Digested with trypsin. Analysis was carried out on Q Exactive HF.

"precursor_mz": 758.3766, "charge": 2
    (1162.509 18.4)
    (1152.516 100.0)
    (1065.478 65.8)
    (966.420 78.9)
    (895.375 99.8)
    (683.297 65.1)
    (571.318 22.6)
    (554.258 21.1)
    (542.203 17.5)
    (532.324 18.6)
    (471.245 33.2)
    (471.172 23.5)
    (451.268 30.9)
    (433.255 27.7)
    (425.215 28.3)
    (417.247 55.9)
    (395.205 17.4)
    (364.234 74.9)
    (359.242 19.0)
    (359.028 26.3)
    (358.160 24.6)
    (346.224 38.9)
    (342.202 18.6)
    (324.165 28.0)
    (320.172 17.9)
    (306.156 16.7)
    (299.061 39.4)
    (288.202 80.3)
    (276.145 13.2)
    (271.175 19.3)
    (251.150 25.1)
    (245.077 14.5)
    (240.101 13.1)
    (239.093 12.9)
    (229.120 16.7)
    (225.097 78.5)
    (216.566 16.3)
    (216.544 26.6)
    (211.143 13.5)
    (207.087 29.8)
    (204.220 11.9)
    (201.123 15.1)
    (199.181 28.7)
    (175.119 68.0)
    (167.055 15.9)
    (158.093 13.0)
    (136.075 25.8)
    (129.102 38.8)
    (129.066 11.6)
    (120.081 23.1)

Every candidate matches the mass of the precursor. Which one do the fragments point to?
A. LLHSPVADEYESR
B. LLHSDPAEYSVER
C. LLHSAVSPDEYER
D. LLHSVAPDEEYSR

D fits best. The b and y ion matches total 7 for A, 5 for B, 6 for C and 10 for D.

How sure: firm, 99%
Fragment ions:
mz,ion
175.119,y1 +R
425.215,y3 +YS
554.258,y4 +E
683.297,y5 +E
895.375,y7 +PD
966.420,y8 +A
1065.478,y9 +V
1152.516,y10 +S
364.234,b3 +LLH
451.268,b4 +S
158.093,y1-NH3
346.224,b3-H2O
433.255,b4-H2O
532.324,b5-H2O
199.181,a2
207.087,int(HS-H2O)
225.097,int(HS)
245.077,int(DE)
251.150,int(LH)
306.156,int(HSV-H2O)
324.165,int(HSV)
395.205,int(HSVA)
471.172,int(PDEE)
136.075,immonium Y